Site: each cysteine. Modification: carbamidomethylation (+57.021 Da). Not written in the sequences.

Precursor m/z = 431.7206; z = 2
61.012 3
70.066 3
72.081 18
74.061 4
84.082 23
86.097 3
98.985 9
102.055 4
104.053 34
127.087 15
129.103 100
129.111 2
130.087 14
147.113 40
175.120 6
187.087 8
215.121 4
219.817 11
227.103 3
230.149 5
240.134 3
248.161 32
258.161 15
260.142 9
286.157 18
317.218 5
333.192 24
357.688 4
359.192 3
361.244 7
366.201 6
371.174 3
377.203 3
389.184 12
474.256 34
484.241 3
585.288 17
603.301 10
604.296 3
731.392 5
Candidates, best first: {"MKEPETK": "99%"}
PTMs: none; Calculated mass: 861.4266 Da; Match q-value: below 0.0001; Source protein: PDZ and LIM domain protein Zasp (Zasp52, A1ZA47); Taxon: Drosophila melanogaster; Precursor neutral mass: 861.427 Da; Order taken from the database: none
Fragment assignments: [(70.066, "immonium P"), (74.061, "immonium T"), (84.082, "immonium K-NH3"), (102.055, "immonium E"), (104.053, "immonium M"), (129.103, "y1-H2O"), (130.087, "y1-NH3"), (147.113, "y1"), (227.103, "internal EP"), (230.149, "y2-H2O"), (248.161, "y2"), (260.142, "b2"), (357.688, "y6-NH3++"), (359.192, "y3-H2O"), (366.201, "y6++"), (371.174, "b3-H2O"), (377.203, "y3"), (389.184, "b3"), (474.256, "y4"), (484.241, "internal KEPE"), (585.288, "y5-H2O"), (603.301, "y5"), (731.392, "y6")]

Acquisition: Sample from Drosophila melanogaster. Recorded for this sample: material: flight muscle. Digest: trypsin. Recorded with HCD fragmentation (instrument: Q Exactive HF).